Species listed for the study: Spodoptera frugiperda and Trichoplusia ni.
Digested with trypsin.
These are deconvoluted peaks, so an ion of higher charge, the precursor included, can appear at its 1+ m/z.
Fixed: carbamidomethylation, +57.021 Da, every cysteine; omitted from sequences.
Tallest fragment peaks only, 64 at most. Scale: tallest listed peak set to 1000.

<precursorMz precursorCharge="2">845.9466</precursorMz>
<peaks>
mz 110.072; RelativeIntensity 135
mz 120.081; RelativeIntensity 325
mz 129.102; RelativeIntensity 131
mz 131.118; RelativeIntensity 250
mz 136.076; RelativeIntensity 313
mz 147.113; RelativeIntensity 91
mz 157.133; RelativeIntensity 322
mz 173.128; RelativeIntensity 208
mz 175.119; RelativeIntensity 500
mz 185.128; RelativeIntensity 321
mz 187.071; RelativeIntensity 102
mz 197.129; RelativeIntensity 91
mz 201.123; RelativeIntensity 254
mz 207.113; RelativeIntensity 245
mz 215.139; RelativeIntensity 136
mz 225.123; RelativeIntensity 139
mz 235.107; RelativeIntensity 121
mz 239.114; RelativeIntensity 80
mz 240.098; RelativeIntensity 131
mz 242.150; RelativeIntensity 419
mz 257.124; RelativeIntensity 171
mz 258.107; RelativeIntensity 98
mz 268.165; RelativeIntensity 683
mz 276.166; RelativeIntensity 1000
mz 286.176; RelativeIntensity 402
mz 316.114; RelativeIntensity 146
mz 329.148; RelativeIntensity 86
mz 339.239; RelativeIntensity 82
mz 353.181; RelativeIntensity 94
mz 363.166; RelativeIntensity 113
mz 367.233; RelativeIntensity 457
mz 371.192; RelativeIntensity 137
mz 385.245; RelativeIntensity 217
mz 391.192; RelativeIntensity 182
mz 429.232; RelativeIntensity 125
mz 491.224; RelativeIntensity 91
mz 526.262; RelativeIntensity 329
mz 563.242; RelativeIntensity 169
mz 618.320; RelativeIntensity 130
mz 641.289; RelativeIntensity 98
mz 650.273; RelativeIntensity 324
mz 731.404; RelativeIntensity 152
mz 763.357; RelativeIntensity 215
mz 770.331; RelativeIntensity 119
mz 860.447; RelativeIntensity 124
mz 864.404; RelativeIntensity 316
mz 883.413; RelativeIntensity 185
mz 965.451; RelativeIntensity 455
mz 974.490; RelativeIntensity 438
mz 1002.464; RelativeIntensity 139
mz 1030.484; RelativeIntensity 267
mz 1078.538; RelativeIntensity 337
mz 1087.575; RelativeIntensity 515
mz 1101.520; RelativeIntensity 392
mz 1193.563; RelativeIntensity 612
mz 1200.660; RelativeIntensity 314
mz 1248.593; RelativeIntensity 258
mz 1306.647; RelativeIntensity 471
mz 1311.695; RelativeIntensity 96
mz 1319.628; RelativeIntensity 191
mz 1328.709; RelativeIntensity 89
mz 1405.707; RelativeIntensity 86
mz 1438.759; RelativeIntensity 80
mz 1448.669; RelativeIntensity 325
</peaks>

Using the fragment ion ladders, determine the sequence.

Precursor m/z 845.9466 at 2+ works out to 1689.879 Da neutral mass.

y ions: C-terminus first, starting mass water plus a proton (19.018):
y1 175.119: +156.101 = R
y2 276.166: +101.047 = T
y3 391.192: +115.026 = D
y5 563.242: +172.050 = a gap that fits D + G (order open)
y6 650.273: +87.031 = S
y7 763.357: +113.084 = L/I
y8 864.404: +101.047 = T
y9 965.451: +101.047 = T
y10 1078.538: +113.087 = L/I
y11 1193.563: +115.025 = D
y12 1306.647: +113.084 = L/I
y13 1405.707: +99.060 = V
Delta mass, final y ion to intact peptide (MH+): 285.18 = a stretch that the mass alone does not identify

b series, read from the N-terminus, starting from a proton (1.007):
b2 185.128: +184.121 = a gap that fits A + L/I (order open)
b3 286.176: +101.048 = T
b4 385.245: +99.069 = V

These singly charged ions give only part of the sequence: [184.121]TVLDLTTLS[172.050]DTR. Any L could be I.

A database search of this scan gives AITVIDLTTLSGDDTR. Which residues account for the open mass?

AI weighs 184.121, for the gap of 184.121.
GD weighs 172.048, for the gap of 172.050.
Whole peptide: calculated 1689.878 Da, measured 1689.879.

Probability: 99%
Peaks accounted for:
175.12 y1
276.17 y2
391.19 y3
563.24 y5
650.27 y6
763.36 y7
864.40 y8
965.45 y9
1078.54 y10
1193.56 y11
1306.65 y12
1405.71 y13
185.13 b2
286.18 b3
385.25 b4
268.17 b3-H2O
367.23 b4-H2O
157.13 a2
173.13 int. TV-CO
197.13 int. IT-H2O
201.12 int. TV
215.14 int. IT
429.23 int. TVID